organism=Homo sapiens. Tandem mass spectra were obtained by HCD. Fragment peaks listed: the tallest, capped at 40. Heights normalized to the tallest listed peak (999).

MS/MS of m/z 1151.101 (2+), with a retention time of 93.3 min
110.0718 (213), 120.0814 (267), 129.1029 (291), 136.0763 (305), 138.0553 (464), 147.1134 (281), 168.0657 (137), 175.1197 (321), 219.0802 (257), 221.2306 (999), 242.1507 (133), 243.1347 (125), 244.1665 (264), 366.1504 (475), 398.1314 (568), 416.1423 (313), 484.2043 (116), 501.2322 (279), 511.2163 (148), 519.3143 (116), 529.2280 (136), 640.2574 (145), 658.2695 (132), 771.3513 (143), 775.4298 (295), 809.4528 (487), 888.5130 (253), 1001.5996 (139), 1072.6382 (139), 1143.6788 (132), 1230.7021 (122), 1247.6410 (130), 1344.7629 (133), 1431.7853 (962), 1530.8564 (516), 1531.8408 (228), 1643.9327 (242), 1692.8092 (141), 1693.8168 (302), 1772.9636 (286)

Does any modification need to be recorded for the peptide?
No modifications to list.

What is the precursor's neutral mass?
2300.187 Da; that is (m/z − 1.00728) times 2.

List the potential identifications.
EGNDIELVSNSAALIQQATTVK (99%)

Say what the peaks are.
147.11: y1, 519.31: y5, 775.43: y7, 888.51: y8, 1001.60: y9, 1072.64: y10, 1143.68: y11, 1230.70: y12, 1344.76: y13, 1431.79: y14, 1530.86: y15, 1643.93: y16, 1772.96: y17, 416.14: b4, 529.23: b5, 658.27: b6, 771.35: b7, 129.10: y1-H2O, 398.13: b4-H2O, 511.22: b5-H2O, 640.26: b6-H2O, 501.23: a5, 242.15: internal IQ, 243.13: internal IE

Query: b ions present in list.
b4, b5, b6 and b7.

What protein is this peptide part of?
Large ribosomal subunit protein uL6 (RPL9, P32969), residues 147 to 168.